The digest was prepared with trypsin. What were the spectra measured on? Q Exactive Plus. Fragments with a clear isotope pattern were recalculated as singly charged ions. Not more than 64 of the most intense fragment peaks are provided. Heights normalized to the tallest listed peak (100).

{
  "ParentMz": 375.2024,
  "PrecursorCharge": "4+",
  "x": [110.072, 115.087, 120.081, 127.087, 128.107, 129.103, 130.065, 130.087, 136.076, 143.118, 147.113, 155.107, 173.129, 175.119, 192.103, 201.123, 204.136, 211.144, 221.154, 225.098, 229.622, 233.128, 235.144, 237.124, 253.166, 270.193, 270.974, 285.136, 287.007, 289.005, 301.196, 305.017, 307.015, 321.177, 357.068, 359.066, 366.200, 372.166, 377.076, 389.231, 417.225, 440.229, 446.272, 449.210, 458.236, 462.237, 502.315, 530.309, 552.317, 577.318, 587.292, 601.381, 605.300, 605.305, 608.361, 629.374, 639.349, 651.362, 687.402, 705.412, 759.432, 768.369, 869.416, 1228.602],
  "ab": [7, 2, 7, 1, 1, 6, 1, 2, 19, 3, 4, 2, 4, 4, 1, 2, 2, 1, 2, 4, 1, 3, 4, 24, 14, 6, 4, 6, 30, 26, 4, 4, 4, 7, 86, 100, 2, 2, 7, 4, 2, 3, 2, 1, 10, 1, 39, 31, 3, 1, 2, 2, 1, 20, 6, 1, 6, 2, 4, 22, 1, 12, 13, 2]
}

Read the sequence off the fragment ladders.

The 4+ precursor ion, m/z 375.2024, has neutral mass 1496.780 Da.

The y series is read from the C-terminus and starts from water plus a proton (19.018):
y1 147.113: +128.095 = K
y3 321.177: +174.064 = maybe S + S
y4 458.236: +137.059 = H
y5 605.305: +147.069 = F
y6 768.369: +163.064 = Y
y7 869.416: +101.047 = T
y(n) 1228.602: +359.186 = a gap, not read here
End of the y ladder to MH+: 269.19 = tentatively L/I + R, order unknown

The b-ion series, read from the N-terminus, with a start of 1.007 (one proton):
b2 270.193: +269.186 = tentatively L/I + R, order unknown
b4 530.309: +260.116 = tentatively L/I + M(+15.99), or P + Y, order unknown
b5 629.374: +99.065 = V

Combined: (269.186 Da)(260.116 Da)VTYFH(174.064 Da)K. These steps give only the mass of each gap.

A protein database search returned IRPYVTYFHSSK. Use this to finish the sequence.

269.186 = IR (calculated 269.185)
260.116 = PY (calculated 260.116)
174.064 = SS (calculated 174.064)
Its calculated mass is 1496.778 Da, and the precursor gives 1496.780.

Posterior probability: 0.99
Fragment annotation:
immonium H: 110.07
immonium F: 120.08
b2-NH3++: 127.09
y1-H2O: 129.10
y1-NH3: 130.09
immonium Y: 136.08
y1: 147.11
b3-H2O++: 175.12
y4++: 229.62
b2-NH3: 253.17
b2: 270.19
y3: 321.18
FHS internal: 372.17
RPY internal: 417.23
y4-H2O: 440.23
y4: 458.24
y11+++: 462.24
a4: 502.32
b4: 530.31
y5-H2O: 587.29
a5: 601.38
y5: 605.31
b5: 629.37
y6: 768.37
y7: 869.42
y10: 1228.60